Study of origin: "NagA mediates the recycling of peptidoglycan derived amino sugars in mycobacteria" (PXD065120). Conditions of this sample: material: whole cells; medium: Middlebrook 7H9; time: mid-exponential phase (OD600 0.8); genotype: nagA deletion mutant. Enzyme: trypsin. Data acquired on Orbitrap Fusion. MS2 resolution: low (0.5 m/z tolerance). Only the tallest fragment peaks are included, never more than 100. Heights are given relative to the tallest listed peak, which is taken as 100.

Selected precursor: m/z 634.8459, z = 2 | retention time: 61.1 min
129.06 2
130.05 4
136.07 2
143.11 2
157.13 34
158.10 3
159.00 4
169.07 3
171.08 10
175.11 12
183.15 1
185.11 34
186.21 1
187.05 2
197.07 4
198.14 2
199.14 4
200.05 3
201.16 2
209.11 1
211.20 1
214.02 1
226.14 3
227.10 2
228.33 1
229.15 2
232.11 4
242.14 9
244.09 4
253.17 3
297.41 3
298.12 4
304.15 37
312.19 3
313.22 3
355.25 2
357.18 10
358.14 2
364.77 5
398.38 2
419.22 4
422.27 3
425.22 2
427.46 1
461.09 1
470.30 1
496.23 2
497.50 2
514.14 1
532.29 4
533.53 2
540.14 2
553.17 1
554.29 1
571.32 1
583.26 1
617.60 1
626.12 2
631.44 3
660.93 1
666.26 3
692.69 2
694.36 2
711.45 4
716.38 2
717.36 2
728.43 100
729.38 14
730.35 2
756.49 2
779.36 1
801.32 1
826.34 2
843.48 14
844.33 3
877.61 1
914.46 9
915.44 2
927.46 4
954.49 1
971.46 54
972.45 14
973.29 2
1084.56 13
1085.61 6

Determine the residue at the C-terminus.
R = arginine.

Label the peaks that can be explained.
y1+ +R = 175.11; y2+ +E = 304.15; y3+ +D = 419.22; y4+ +L = 532.29; y5+ +V = 631.44; y6+ +P = 728.43; y6++ = 364.77; y7+ +D = 843.48; y7++ = 422.27; y8+ +A = 914.46; y9+ +G = 971.46; y10+ +I = 1084.56; b2+ +AL = 185.11; b3+ +I = 298.12; y6-NH3+ = 711.45; y7-NH3+ = 826.34; a2+ or y1-H2O+ = 157.13; y6+ isotope = 729.38; y7+ isotope = 844.33; y8+ isotope = 915.44; y9+ isotope = 972.45; y10+ isotope = 1085.61

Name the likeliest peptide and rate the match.
ALIGADPVLDER
Reliability: secure, 99%

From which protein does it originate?
Glyoxalase/bleomycin resistance protein/dioxygenase (MSMEG_4313, A0R0A1), residues 33 to 44; number of other genes with the same peptide: 1.